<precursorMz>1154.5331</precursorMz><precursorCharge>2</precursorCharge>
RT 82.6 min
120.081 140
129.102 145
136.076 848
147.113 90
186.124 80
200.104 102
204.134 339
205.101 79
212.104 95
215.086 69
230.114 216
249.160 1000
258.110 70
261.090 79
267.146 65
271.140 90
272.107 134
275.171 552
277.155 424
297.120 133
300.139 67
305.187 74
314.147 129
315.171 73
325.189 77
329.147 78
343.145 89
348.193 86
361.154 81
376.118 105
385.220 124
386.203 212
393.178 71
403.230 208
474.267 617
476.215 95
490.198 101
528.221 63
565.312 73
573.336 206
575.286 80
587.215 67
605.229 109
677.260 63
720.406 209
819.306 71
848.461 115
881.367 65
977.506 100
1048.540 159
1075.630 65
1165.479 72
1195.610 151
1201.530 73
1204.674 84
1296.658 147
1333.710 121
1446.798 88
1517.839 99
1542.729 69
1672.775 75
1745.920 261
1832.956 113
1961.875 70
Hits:
- YIAGTMEDMTFAEQFVAQAGK (99%)
Mods: none
Calculated mass: 2307.0552 Da
Error: -1.5 ppm
Matched intensity: 72%
Cleavages seen: 16 of 20
Neutral mass: 2307.052 Da
Fragment ions: 249.16 a_2; 136.08 Imm-Y; 474.27 y_5; 275.17 y_3; 277.16 b_2; 204.13 y_2; 230.11 internal AGT; 386.20 y_4-NH3; 720.41 y_7; 403.23 y_4; 573.34 y_6; 1048.54 y_10; 1195.61 y_11; 1296.66 y_12; 129.10 y_1-H2O; 120.08 Imm-F; 385.22 y_4-H2O; 848.46 y_8; 376.12 internal MED; 200.10 internal AQ; 977.51 y_9; 476.22 internal FAEQ; 212.10 internal AGT-H2O; 147.11 y_1; 271.14 internal AQA; 348.19 b_3; 361.15 internal AGTM; 186.12 y_2-H2O; 261.09 internal ME; 329.15 internal AEQ; 258.11 internal EQ; 1542.73 y_14; 881.37 b_8

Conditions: Sample source (organism): Homo sapiens. Experimental condition: clinical group: histologically normal; time: adult; material: liver; extract: basic reversed-phase peptide fractionation; method: basic reversed-phase fractionation, LTQ Orbitrap Elite; fraction: 17. The method of fragmentation was HCD.